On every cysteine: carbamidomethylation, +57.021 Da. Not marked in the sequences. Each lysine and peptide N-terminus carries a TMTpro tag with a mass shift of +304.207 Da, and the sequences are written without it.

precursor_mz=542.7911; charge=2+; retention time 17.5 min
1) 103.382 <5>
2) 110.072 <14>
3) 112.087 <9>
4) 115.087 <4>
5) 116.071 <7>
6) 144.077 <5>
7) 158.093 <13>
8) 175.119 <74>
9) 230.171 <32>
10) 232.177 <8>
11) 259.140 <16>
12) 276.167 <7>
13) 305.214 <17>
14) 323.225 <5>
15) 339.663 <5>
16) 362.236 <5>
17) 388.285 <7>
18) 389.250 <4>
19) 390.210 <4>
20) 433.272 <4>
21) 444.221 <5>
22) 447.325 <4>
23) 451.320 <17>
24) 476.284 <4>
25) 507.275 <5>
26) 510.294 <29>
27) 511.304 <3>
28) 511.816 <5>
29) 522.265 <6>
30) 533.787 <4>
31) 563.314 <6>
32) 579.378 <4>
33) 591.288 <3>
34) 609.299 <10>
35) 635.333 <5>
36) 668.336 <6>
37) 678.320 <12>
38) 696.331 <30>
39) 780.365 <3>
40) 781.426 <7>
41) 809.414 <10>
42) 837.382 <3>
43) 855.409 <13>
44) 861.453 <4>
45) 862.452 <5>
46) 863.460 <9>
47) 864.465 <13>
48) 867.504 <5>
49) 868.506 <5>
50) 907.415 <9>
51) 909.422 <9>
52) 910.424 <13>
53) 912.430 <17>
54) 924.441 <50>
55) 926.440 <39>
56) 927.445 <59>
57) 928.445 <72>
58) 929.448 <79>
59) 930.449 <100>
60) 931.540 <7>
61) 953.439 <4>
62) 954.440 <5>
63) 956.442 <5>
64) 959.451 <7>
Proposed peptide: GCSSITR - 0.99
Modifications: only the fixed ones; Elemental formula: C37[13C]7H78N12[15N]2O15S; Calculated mass: 1083.5667 Da; Intensity explained: 25%; Neutral mass: 1083.568 Da
Assigned peaks: immonium R-NH3 at 112.087 | y_1-NH3 at 158.093 | y_1 at 175.119 | y_2-NH3 at 259.140 | y_2 at 276.167 | whole tag at 305.214 | b_1 at 362.236 | y_3 at 389.250 | y_4 at 476.284 | b_2 at 522.265 | prec-H2O²⁺ at 533.787 | y_5 at 563.314 | b_3-H2O at 591.288 | b_3 at 609.299 | a_4 at 668.336 | b_4-H2O at 678.320 | b_4 at 696.331 | b_5 at 809.414

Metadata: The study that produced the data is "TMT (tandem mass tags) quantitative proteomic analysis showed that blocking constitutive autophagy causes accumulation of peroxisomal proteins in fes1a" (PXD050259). The origin of the sample is Arabidopsis thaliana. Experimental condition: material: seedlings; medium: MS solid medium. Proteolytic enzyme: trypsin. MS instrument: Q Exactive HF | fragmentation: HCD.